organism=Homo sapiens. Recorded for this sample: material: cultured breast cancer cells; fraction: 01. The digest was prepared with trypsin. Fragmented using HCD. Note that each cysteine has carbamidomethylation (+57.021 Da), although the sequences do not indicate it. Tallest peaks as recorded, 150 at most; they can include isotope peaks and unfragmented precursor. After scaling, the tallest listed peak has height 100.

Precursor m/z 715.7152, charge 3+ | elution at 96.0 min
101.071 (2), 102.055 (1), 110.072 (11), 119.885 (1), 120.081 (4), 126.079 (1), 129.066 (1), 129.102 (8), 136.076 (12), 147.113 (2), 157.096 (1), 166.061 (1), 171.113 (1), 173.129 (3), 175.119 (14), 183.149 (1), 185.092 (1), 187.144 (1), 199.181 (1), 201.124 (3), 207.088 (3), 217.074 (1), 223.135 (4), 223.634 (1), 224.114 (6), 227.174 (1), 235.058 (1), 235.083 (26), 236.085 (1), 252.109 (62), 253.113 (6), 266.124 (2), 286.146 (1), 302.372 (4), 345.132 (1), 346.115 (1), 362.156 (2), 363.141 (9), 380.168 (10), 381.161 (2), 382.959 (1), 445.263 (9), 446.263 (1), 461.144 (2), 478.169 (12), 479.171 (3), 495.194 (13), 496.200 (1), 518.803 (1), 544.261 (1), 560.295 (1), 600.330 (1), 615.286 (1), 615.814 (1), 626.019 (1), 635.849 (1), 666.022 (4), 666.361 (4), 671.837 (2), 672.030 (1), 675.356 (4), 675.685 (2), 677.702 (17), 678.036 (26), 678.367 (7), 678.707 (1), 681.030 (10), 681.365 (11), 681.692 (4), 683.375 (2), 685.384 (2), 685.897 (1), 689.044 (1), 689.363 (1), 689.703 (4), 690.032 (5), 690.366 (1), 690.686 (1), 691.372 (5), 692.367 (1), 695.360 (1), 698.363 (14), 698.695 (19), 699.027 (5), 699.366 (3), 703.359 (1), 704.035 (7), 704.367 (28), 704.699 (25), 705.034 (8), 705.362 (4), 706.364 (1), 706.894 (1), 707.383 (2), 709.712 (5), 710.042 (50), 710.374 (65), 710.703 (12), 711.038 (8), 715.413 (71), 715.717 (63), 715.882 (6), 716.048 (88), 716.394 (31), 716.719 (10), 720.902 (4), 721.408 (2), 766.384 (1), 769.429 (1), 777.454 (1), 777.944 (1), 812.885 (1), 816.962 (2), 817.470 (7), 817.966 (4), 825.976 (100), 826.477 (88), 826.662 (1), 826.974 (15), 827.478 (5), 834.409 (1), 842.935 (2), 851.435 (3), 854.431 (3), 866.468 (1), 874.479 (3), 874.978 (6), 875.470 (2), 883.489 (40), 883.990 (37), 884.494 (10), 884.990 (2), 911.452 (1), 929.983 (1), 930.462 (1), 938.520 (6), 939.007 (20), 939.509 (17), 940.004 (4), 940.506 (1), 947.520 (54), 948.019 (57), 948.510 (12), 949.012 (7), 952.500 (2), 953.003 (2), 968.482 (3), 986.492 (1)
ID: NHQDPLAVAYHLIIDNRR (confidence 99%)
PTMs: none
Calculated mass: 2144.1239 Da
Mass error: -0.1 ppm
Explained intensity: 72%
Observed mass: 2144.124 Da
Residues the ladder does not order: H11-I14, N16-R17
Interpreted peaks: 101.071 Q immonium | 110.072 H immonium | 136.076 Y immonium | 171.113 int. AV | 175.119 y1 | 199.181 int. LI-CO | 223.135 y3²⁺ | 223.634 y3²⁺+i | 224.114 a2 | 227.174 int. LI | 235.083 b2-NH3 | 236.085 b2-NH3+i | 252.109 b2 | 253.113 b2+i | 266.124 int. HQ | 362.156 b3-H2O | 363.141 b3-NH3 | 380.168 b3 | 445.263 y3 | 446.263 y3+i | 478.169 b4-NH3 | 479.171 b4-NH3+i | 495.194 b4 | 496.200 b4+i | 518.803 y8²⁺ | 560.295 y4 | 600.330 y9²⁺ | 615.286 b11-NH3²⁺ | 635.849 y10²⁺ | 671.837 b12-NH3²⁺ | 677.702 y17³⁺ | 678.036 y17³⁺+i | 678.367 y17³⁺+2i | 678.707 y17³⁺+3i | 685.384 y11²⁺ | 709.712 precursor-H2O³⁺ | 710.042 precursor-NH3³⁺ | 710.374 precursor-NH3³⁺+i | 710.703 precursor-NH3³⁺+2i | 711.038 precursor-NH3³⁺+3i | 715.717 precursor³⁺ | 716.048 precursor³⁺+i | 720.902 y12²⁺ | 721.408 y12²⁺+i | 769.429 y6-NH3 | 777.454 y13²⁺ | 817.470 y14-NH3²⁺ | 817.966 y14-NH3²⁺+i | 825.976 y14²⁺ | 826.477 y14²⁺+i | 826.974 y14²⁺+2i | 827.478 y14²⁺+3i | 874.479 y15-H2O²⁺ | 874.978 y15-NH3²⁺ | 883.489 y15²⁺ | 883.990 y15²⁺+i | 884.494 y15²⁺+2i | 884.990 y15²⁺+3i | 938.520 y16-H2O²⁺ | 939.007 y16-NH3²⁺ | 939.509 y16-NH3²⁺+i | 940.004 y16-NH3²⁺+2i | 940.506 y16-NH3²⁺+3i | 947.520 y16²⁺ | 948.019 y16²⁺+i